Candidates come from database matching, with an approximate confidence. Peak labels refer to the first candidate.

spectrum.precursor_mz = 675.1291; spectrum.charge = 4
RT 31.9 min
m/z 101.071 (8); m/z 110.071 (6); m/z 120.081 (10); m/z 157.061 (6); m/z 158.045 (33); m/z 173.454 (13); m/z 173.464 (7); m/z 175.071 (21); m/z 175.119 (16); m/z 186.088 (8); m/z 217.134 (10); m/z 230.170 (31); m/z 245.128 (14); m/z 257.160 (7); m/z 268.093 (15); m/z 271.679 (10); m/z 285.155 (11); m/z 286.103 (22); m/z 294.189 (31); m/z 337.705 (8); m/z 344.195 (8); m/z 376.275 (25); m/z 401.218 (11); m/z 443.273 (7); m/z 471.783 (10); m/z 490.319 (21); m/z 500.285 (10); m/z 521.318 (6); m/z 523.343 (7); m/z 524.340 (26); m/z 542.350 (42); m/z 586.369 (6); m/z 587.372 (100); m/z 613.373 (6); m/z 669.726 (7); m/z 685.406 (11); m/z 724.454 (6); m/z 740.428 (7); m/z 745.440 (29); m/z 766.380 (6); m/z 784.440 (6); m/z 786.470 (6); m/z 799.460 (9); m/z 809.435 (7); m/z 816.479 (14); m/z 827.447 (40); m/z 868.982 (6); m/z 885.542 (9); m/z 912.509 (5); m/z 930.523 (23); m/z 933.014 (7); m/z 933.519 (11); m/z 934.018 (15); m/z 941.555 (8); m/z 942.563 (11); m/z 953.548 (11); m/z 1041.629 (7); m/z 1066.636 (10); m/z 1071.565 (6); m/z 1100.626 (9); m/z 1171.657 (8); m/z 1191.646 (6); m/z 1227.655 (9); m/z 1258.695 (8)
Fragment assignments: 376.275 y1 +K[TMT6plex], 490.319 y2 +N, 587.372 y3 +P, 294.189 y3^2+, 337.705 y4^2+ +S, 745.440 y5 +A, 816.479 y6 +A, 930.523 y7 +N, 1100.626 y9 +GI, 1171.657 y10 +A, 1258.695 y11 +S, 827.447 b5, 1071.565 b7 +PF, 1227.655 b9 +VG, 912.509 y7-H2O, 809.435 b5-H2O, 186.088 internal NA, 217.134 internal PF-CO, 245.128 internal PF, 285.155 internal GIN, 344.195 internal PFV, 401.218 internal PFVG, 500.285 internal PFVGV, 613.373 internal PFVGVL, 101.071 Q immonium, 120.081 F immonium, 230.170 intact tag
Proposed sequence: [TMT6plex]-GQPSK[Succinyl]PFVGVLSAGINAASPNK[TMT6plex]
Reliability: 90%
Other candidates: none in contention
Mods: a TMT 6/10/11-plex tag on the N-terminus, succinylation on K5 and a TMT 6/10/11-plex tag on K22 | Theoretical neutral mass: 2696.4903 Da | Precursor error: -1.1 ppm | Bond coverage: 13 of 21 | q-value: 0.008 | Protein match: Maltose/maltodextrin-binding periplasmic protein (malE, P0AEX9) | Position in protein: 278-299 | Protein's organism: Escherichia coli | Neutral mass: 2696.487 Da | Order taken from the database: G1-K5, P6-F7, V8-G9, V10-L11, G14-I15

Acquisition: Source organism: Homo sapiens. Sample details: material: sperm from semen; clinical group: normal. The sample was digested using trypsin. The mass spectrometer used was Orbitrap Fusion, with HCD as the fragmentation method.